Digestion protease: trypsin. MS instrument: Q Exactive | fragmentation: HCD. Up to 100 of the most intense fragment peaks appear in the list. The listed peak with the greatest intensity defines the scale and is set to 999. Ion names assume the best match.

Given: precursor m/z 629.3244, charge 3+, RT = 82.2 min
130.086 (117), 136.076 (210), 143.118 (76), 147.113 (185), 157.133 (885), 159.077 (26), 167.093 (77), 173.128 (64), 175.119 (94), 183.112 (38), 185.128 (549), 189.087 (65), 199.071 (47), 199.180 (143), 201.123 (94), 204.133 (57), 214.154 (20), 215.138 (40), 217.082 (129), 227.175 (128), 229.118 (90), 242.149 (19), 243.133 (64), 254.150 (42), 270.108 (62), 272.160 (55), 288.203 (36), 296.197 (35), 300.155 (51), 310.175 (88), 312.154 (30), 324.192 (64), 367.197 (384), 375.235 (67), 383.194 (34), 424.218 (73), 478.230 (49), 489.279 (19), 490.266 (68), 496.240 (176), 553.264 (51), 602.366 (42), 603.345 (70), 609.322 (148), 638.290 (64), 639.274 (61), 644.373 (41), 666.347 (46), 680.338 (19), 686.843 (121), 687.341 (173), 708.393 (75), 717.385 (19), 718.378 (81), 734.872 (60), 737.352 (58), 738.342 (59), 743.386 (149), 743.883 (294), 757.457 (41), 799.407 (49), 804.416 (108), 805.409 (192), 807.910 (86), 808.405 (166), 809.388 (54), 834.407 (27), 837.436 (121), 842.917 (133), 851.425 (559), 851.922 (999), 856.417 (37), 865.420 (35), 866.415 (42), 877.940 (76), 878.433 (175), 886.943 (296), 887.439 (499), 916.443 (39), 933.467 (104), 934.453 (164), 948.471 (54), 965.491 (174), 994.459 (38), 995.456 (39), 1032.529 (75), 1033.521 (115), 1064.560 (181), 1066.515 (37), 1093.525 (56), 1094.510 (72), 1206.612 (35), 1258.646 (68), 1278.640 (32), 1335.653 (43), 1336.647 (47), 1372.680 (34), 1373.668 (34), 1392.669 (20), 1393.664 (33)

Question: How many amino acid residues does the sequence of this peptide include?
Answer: It has 16 residues.

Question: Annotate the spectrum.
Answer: y1 +K at 147.113, y2 +Y at 310.175, y3 +G at 367.197, y4 +E at 496.240, y5 +L at 609.322, y6 +V at 708.393, y7 +E at 837.436, y8 +Q at 965.491, y9 +V at 1064.560, y10 +H[Carbamidomethyl] at 1258.646, y11 +N at 1372.680, y11^2+ at 686.843, y12^2+ +L at 743.386, y13^2+ +E at 807.910, y14^2+ +S at 851.425, y15^2+ +A at 886.943, b2 +LA at 185.128, b3 +S at 272.160, y1-17 at 130.086, y4-18 at 478.230, y8-17 at 948.471, y12-17^2+ at 734.872, y14-17^2+ at 842.917, y15-18^2+ at 877.940, y15-17^2+ at 878.433, b3-18 at 254.150, b4-18 at 383.194, a2 at 157.133, int AS at 159.077, int SE-28 at 189.087, int SE-18 at 199.071, int EV-28 at 201.123, int EL-28 at 215.138, int SE at 217.082, int EV at 229.118, int EL at 243.133, int LEG at 300.155, immonium Y at 136.076, y11^2+ iso1 at 687.341, y13^2+ iso1 at 808.405, y14^2+ iso1 at 851.922, y15^2+ iso1 at 887.439

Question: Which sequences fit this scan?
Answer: LASELNH[Carbamidomethyl]VQEVLEGYK, probable